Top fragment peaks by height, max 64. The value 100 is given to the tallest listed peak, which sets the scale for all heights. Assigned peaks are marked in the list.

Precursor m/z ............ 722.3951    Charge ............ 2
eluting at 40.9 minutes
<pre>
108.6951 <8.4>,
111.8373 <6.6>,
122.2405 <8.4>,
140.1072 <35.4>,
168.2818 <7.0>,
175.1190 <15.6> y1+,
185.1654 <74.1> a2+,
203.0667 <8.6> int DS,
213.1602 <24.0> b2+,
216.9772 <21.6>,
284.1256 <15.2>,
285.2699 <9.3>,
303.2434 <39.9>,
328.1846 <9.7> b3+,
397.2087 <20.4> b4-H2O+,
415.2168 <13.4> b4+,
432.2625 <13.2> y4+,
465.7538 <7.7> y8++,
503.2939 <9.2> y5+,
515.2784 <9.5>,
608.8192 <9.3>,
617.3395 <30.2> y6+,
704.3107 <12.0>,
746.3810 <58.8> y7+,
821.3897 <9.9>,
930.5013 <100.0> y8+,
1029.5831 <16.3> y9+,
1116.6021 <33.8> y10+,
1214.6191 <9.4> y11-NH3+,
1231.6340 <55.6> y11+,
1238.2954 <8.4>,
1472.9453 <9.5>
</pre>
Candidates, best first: {"LVDSVK(prop)ENAGTVR": 0.90}
Modifications: propionylation on K6 | Calculated monoisotopic mass: 1442.7729 Da | Matched intensity: 70% | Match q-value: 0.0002 | Source protein: Protein pelota homolog (PELO, Q9BRX2) | Protein positions: 332-344 | Organism: Homo sapiens | Order taken from the database: L1-V2, G10-V12

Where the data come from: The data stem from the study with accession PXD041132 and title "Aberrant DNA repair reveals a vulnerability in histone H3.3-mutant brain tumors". Sample from Homo sapiens. Sample details: run type: blank. The peptides result from digestion with trypsin. The fragmentation method was HCD, and the measurements were made on Q Exactive HF.